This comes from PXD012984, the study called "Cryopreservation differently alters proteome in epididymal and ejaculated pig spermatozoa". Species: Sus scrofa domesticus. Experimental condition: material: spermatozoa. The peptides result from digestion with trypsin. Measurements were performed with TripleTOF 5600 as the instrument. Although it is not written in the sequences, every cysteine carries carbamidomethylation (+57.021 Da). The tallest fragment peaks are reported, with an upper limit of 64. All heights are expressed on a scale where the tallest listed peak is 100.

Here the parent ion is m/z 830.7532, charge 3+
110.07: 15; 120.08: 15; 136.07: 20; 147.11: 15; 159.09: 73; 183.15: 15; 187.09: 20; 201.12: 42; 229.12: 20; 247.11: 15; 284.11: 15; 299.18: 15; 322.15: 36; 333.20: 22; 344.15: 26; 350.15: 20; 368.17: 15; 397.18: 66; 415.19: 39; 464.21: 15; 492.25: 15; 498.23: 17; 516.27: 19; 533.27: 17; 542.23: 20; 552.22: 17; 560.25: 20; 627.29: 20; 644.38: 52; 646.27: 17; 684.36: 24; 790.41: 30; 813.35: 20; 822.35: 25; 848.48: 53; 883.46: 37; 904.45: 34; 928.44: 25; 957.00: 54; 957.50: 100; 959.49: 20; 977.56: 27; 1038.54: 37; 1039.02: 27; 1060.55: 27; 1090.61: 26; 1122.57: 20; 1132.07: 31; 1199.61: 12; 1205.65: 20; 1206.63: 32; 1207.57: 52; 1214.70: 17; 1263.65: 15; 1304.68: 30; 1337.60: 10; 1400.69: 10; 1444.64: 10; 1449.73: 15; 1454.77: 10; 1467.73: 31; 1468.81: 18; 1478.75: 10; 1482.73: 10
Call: EVWYFGLQYVDNKGFPTWLK (prob. 99%)
Modified residues: none
Chemical formula: C123H168N26O30
Calculated monoisotopic mass: 2489.2420 Da
Mass error: -1.7 ppm
Matched intensity: 47%
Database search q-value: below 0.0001
What each peak is: 147.11 [y1]; 644.38 [y5]; 848.48 [y7]; 1090.61 [y9]; 1205.65 [y10]; 1304.68 [y11]; 883.46 [y15(2+)]; 957.00 [y16(2+)]; 1038.54 [y17(2+)]; 229.12 [b2]; 415.19 [b3]; 1449.73 [y12-H2O]; 1122.57 [y18-H2O(2+)]; 397.18 [b3-H2O]; 560.25 [b4-H2O]; 201.12 [a2]; 333.20 [int(KGF)]; 120.08 [immonium F]; 136.07 [immonium Y]; 159.09 [immonium W]; 957.50 [y16(2+) iso1]